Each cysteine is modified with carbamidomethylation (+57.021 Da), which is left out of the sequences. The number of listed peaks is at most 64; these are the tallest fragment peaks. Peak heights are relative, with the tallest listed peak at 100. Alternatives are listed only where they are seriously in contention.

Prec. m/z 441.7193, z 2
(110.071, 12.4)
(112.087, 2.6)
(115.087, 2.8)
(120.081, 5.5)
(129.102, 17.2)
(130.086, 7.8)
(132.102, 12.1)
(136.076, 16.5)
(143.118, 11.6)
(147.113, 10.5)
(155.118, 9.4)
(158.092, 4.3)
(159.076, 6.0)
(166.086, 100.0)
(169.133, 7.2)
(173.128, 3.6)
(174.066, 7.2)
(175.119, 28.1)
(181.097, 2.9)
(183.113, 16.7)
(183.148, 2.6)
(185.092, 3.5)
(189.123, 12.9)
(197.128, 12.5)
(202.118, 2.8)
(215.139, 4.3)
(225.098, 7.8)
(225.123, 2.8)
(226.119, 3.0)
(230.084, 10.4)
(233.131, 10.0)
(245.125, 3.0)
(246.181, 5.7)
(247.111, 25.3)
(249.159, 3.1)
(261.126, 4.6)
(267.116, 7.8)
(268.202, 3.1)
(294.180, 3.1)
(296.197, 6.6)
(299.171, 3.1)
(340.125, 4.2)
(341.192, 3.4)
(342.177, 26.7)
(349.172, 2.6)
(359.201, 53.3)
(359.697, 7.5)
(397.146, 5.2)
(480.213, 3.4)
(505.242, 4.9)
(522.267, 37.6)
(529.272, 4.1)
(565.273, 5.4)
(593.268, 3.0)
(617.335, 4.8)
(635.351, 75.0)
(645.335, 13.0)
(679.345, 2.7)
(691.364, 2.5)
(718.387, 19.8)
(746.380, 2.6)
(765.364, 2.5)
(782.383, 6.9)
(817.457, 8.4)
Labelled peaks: 110.071 (imm(H)) | 132.102 (y1) | 189.123 (y2) | 225.098 (b2) | 340.125 (b3) | 397.146 (b4) | 565.273 (a6) | 593.268 (b6)
Possible peptides:
1. SHDGPVTGL 0.80
2. something unlisted 0.20

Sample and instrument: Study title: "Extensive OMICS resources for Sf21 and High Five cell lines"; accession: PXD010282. Organisms in this study: Spodoptera frugiperda and Trichoplusia ni. Sample details: strain: Sf21; material: cells; extract: tryptic peptides, high pH reversed-phase prefractionated; method: MaxQuant Andromeda peak list, HCD FTMS. The digesting enzyme was trypsin. Fragment m/z values are singly charged equivalents where a charge could be assigned, and as recorded otherwise.